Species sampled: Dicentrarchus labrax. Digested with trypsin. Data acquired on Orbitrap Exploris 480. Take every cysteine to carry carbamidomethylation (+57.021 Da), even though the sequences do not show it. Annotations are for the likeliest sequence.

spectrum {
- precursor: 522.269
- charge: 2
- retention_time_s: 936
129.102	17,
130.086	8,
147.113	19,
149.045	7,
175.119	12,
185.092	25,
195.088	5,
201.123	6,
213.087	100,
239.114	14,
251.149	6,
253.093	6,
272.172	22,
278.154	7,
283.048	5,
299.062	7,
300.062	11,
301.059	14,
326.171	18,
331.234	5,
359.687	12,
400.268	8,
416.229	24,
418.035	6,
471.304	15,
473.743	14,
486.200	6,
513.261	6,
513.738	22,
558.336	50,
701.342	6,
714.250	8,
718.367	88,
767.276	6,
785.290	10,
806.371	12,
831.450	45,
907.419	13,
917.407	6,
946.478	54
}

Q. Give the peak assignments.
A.
175.119  y(1)
185.092  a(2)
213.087  b(2)
272.172  y(2)
326.171  b(3)
359.687  y(6)++
400.268  y(3)
416.229  y(7)++
471.304  y(4)
473.743  y(8)++
486.200  b(4)
513.261  p-H2O++
558.336  y(5)
701.342  y(6)-NH3
718.367  y(6)
831.450  y(7)
946.478  y(8)

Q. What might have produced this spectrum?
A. PDICSAKPR (0.99)

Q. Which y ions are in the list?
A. y1, y2, y3, y4, y5, y6, y7 and y8.

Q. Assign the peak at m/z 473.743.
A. The identity of the m/z 473.743 peak is y(8)++: the last 8 residues (DICSAKPR), charge 2+.

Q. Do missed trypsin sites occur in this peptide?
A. None present.